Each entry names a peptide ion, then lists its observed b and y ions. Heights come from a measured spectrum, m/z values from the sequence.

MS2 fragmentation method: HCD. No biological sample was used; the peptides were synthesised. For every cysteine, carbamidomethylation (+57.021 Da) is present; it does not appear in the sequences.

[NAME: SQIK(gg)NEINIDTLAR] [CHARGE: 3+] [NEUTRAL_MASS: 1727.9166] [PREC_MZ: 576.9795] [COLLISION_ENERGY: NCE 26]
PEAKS
#1 175.119 ... 60 <y1>
#2 216.098 ... 640 <b2>
#3 246.156 ... 50 <y2>
#4 329.182 ... 120 <b3>
#5 344.703 ... 30 <y6++>
#6 359.240 ... 70 <y3>
#7 401.725 ... 40 <y7++>
#8 407.706 ... 90 <b6++>
#9 458.267 ... 40 <y8++>
#10 460.288 ... 240 <y4>
#11 464.248 ... 40 <b7++>
#12 521.270 ... 80 <b8++>
#13 571.320 ... 200 <b4>
#14 575.315 ... 1000 <y5>
#15 577.812 ... 250 <b9++>
#16 685.363 ... 50 <b5>
#17 688.399 ... 390 <y6>
#18 700.878 ... 340 <y11++>
#19 757.420 ... 520 <y12++>
#20 802.442 ... 890 <y7>
#21 814.405 ... 290 <b6>
#22 821.450 ... 40 <y13++>
#23 915.526 ... 80 <y8>
#24 927.489 ... 90 <b7>
#25 1041.532 ... 120 <b8>
#26 1158.611 ... 70 <y10>

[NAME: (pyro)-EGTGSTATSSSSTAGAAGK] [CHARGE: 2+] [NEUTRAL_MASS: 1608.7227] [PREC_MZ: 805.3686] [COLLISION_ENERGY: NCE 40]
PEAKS
#1 147.113 ... 170 <y1>
#2 169.061 ... 60 <b2>
#3 204.134 ... 420 <y2>
#4 270.108 ... 370 <b3>
#5 275.171 ... 460 <y3>
#6 327.130 ... 1000 <b4>
#7 346.208 ... 190 <y4>
#8 403.230 ... 550 <y5>
#9 414.162 ... 170 <b5>
#10 474.267 ... 360 <y6>
#11 515.210 ... 40 <b6>
#12 575.315 ... 210 <y7>
#13 586.247 ... 90 <b7>
#14 662.347 ... 150 <y8>
#15 687.294 ... 50 <b8>
#16 749.379 ... 190 <y9>
#17 836.411 ... 260 <y10>
#18 923.443 ... 280 <y11>
#19 1024.491 ... 290 <y12>
#20 1095.528 ... 140 <y13>
#21 1196.575 ... 50 <y14>

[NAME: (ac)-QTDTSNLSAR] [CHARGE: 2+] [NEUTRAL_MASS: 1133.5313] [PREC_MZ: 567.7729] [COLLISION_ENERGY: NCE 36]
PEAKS
#1 175.119 ... 330 <y1>
#2 246.156 ... 130 <y2>
#3 272.124 ... 60 <b2>
#4 333.188 ... 400 <y3>
#5 387.151 ... 50 <b3>
#6 446.272 ... 230 <y4>
#7 560.315 ... 420 <y5>
#8 647.347 ... 740 <y6>
#9 748.395 ... 1000 <y7>
#10 863.422 ... 440 <y8>
#11 889.390 ... 50 <b8>
#12 964.469 ... 990 <y9>

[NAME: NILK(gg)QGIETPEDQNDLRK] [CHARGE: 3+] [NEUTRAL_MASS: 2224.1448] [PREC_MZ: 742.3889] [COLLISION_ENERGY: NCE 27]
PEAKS
#1 147.113 ... 30 <y1>
#2 228.134 ... 470 <b2>
#3 303.214 ... 10 <y2>
#4 341.218 ... 190 <b3>
#5 387.217 ... 70 <y6++>
#6 416.298 ... 80 <y3>
#7 444.730 ... 40 <y7++>
#8 531.325 ... 20 <y4>
#9 557.778 ... 360 <y9++>
#10 583.356 ... 100 <b4>
#11 608.302 ... 190 <y10++>
#12 645.368 ... 50 <y5>
#13 672.823 ... 110 <y11++>
#14 711.415 ... 80 <b5>
#15 729.365 ... 80 <y12++>
#16 757.876 ... 420 <y13++>
#17 773.426 ... 80 <y6>
#18 821.905 ... 510 <y14++>
#19 881.520 ... 30 <b7>
#20 888.453 ... 60 <y7>
#21 942.974 ... 760 <y15++>
#22 999.516 ... 1000 <y16++>
#23 1010.563 ... 50 <b8>
#24 1017.496 ... 40 <y8>
#25 1040.027 ... 20 <b17++>
#26 1111.611 ... 70 <b9>
#27 1114.549 ... 270 <y9>
#28 1215.596 ... 60 <y10>
#29 1344.639 ... 40 <y11>

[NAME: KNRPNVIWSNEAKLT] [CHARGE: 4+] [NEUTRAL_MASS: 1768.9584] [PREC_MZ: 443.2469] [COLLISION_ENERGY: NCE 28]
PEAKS
#1 120.066 ... 350 <y1>
#2 233.150 ... 90 <y2>
#3 305.675 ... 30 <b5++>
#4 336.863 ... 110 <b8+++>
#5 338.187 ... 40 <y6++>
#6 355.209 ... 300 <b6++>
#7 361.245 ... 320 <y3>
#8 399.246 ... 30 <b3>
#9 411.751 ... 1000 <b7++>
#10 432.282 ... 420 <y4>
#11 446.902 ... 20 <b11+++>
#12 504.791 ... 290 <b8++>
#13 531.285 ... 20 <y9++>
#14 548.307 ... 240 <b9++>
#15 550.974 ... 10 <b14+++>
#16 561.324 ... 170 <y5>
#17 605.328 ... 150 <b10++>
#18 610.342 ... 20 <b5>
#19 669.849 ... 20 <b11++>
#20 675.367 ... 60 <y6>
#21 705.368 ... 40 <b12++>
#22 709.410 ... 90 <b6>
#23 762.399 ... 20 <y7>
#24 822.494 ... 80 <b7>